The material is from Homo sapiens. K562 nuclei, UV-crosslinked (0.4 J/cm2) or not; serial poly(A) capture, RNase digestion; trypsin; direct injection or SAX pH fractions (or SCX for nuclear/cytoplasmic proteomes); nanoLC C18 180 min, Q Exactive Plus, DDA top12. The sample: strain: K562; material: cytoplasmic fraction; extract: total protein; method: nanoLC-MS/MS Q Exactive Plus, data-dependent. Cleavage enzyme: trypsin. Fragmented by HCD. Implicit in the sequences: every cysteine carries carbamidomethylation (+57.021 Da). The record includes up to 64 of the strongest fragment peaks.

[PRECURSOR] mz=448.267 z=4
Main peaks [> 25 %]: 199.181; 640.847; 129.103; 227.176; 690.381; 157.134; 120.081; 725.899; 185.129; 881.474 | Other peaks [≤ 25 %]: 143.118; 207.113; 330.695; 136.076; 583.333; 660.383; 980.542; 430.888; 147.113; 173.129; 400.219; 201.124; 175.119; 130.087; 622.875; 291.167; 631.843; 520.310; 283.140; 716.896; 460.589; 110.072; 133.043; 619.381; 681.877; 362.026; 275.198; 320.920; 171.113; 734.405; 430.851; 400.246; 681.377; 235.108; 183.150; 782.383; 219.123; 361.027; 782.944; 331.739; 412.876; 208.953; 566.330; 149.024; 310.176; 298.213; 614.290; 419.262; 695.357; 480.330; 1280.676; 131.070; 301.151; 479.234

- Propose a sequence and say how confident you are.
  ILLAVN[Deamidated]GKVFDVTKGSK
P(correct): 0.99

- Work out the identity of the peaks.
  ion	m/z
a2	199.181
y12^2	640.847
y1-18	129.103
b2	227.176
y13^2	690.381
internal-LA-28	157.134
imm F	120.081
y14^2	725.899
internal-LA	185.129
y8	881.474
internal-AV-28	143.118
y11^2	583.333
y9	980.542
y1	147.113
internal-VT-28	173.129
internal-VN[Deamidated]GK	400.219
internal-VT	201.124
y1-17	130.087
y3	291.167
y12-18^2	631.843
y5	520.310
y14-18^2	716.896
y13^3	460.589
y6	619.381
y13-18^2+i	681.877
internal-AV	171.113
y7	734.405
y13-18^2	681.377
internal-LLA	298.213
y4	419.262
y12	1280.676
internal-N[Deamidated]GK	301.151